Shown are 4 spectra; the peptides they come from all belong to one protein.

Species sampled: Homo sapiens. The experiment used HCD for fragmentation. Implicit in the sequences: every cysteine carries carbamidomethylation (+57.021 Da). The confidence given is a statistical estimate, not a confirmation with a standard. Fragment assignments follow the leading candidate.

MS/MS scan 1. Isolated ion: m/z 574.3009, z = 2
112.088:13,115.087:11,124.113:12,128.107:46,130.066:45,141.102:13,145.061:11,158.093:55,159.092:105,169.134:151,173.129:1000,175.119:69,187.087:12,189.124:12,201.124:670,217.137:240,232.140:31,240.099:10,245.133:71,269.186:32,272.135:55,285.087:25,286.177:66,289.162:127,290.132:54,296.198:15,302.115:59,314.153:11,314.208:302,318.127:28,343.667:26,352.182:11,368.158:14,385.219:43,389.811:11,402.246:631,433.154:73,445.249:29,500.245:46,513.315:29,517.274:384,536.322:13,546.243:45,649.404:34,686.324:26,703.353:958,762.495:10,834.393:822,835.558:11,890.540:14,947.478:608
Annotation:
175.119: y1
232.140: y2
289.162: y3
402.246: y4
517.274: y5
703.353: y6
352.182: y6 2+
834.393: y7
947.478: y8
201.124: b2
314.208: b3
445.249: b4
158.093: y1-NH3
272.135: y3-NH3
385.219: y4-NH3
500.245: y5-NH3
686.324: y6-NH3
343.667: y6-NH3 2+
296.198: b3-H2O
173.129: a2
217.137: int. IM-CO
245.133: int. IM
290.132: int. MW-CO
302.115: int. WD
318.127: int. MW
433.154: int. MWD
546.243: int. IMWD
112.088: immonium R-NH3
159.092: immonium W
Peptide candidates:
* SIIMWDIGGR (confidence 0.99)

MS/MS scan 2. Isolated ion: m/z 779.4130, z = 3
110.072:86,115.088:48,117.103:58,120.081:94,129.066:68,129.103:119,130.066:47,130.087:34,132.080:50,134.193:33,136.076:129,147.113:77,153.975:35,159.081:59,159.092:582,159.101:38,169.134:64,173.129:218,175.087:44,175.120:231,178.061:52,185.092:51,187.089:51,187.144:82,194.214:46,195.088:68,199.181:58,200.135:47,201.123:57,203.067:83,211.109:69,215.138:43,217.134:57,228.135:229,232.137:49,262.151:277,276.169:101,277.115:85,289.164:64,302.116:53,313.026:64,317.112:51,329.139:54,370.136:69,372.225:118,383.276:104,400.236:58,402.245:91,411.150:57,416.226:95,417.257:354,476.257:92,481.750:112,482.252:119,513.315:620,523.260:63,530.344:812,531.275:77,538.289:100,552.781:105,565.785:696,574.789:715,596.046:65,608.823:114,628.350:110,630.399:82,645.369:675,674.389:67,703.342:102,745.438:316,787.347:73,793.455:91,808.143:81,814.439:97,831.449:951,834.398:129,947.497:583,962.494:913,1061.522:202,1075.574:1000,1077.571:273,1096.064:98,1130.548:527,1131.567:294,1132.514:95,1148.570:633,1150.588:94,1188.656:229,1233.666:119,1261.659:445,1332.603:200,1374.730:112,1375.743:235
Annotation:
147.113: y1
417.257: y4
645.369: y6
831.449: y7
416.226: y7 2+
962.494: y8
481.750: y8 2+
1075.574: y9
538.289: y9 2+
1188.656: y10
383.276: b3
530.344: b4
745.438: b7
947.497: b9
531.275: b10 2+
1148.570: b11
574.789: b11 2+
1261.659: b12
1374.730: b13
129.103: y1-H2O
130.087: y1-NH3
400.236: y4-NH3
628.350: y6-NH3
513.315: b4-NH3
1130.548: b11-H2O
565.785: b11-H2O 2+
1233.666: a12
129.066: int. GA
173.129: int. SI-CO
201.123: int. SI
203.067: int. SD
228.135: int. IGG
302.116: int. WD
317.112: int. SDN
120.081: immonium F
159.092: immonium W
482.252: y8 2+ isotope
Peptide candidates:
* RLLFSGASDNSIIMWDIGGRK (confidence 0.99)

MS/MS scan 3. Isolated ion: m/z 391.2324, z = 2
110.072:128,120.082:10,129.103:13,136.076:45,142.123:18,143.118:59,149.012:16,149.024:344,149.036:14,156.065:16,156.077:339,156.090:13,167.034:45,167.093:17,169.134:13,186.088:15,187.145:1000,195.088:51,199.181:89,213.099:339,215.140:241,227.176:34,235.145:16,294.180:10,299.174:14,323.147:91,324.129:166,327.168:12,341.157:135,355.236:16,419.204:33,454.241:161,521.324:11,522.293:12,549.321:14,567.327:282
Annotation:
156.077: y1
213.099: y2
341.157: y3
454.241: y4
567.327: y5
215.140: b2
195.088: y2-H2O
323.147: y3-H2O
324.129: y3-NH3
187.145: a2
186.088: int. QG
199.181: int. LL-CO
227.176: int. LL
299.174: int. LQG
355.236: int. LLQ
110.072: immonium H
Peptide candidates:
* TLLLQGH (confidence 0.99)

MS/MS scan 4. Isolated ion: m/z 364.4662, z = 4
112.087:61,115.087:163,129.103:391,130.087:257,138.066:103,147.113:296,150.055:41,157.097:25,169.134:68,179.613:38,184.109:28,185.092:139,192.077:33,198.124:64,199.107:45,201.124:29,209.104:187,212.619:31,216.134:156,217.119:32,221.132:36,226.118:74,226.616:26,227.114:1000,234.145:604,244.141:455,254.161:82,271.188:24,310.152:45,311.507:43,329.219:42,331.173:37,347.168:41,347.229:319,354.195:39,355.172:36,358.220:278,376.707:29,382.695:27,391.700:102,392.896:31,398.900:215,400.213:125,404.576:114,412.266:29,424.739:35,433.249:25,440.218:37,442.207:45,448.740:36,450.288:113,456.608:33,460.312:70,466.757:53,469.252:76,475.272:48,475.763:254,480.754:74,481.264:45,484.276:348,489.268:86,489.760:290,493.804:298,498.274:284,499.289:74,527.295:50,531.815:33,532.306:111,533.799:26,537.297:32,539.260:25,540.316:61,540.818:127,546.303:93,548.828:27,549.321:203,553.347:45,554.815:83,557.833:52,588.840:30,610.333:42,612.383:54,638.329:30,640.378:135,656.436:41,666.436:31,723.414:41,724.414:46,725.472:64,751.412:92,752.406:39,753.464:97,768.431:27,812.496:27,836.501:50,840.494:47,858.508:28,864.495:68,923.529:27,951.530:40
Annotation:
147.113: y1
234.145: y2
347.229: y3
460.312: y4
656.436: y6
450.288: y8 2+
493.804: y9 2+
557.833: y10 2+
404.576: y11 3+
456.608: y12 3+
244.141: b2
469.252: b4
400.213: b7 2+
448.740: b8 2+
498.274: b9 2+
554.815: b10 2+
129.103: y1-H2O
130.087: y1-NH3
216.134: y2-H2O
217.119: y2-NH3
329.219: y3-H2O
271.188: y5-H2O 2+
548.828: y10-H2O 2+
549.321: y10-NH3 2+
227.114: b2-NH3
226.616: b4-NH3 2+
539.260: b5-NH3
391.700: b7-NH3 2+
489.268: b9-H2O 2+
489.760: b9-NH3 2+
546.303: b10-NH3 2+
198.124: int. PQ-CO
201.124: int. LS
226.118: int. PQ
254.161: int. RP
331.173: int. SSR
112.087: immonium R-NH3
Peptide candidates:
* SRPQSSRPVLLSK (confidence 0.99)

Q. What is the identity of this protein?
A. WD repeat and FYVE domain-containing protein 1 (WDFY1, Q8IWB7).

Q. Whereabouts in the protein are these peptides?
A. SRPQSSRPVLLSK (7-19), RLLFSGASDNSIIMWDIGGRK (212-232), SIIMWDIGGR (222-231), TLLLQGH (235-241).

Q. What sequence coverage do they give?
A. 41/410 residues (10%).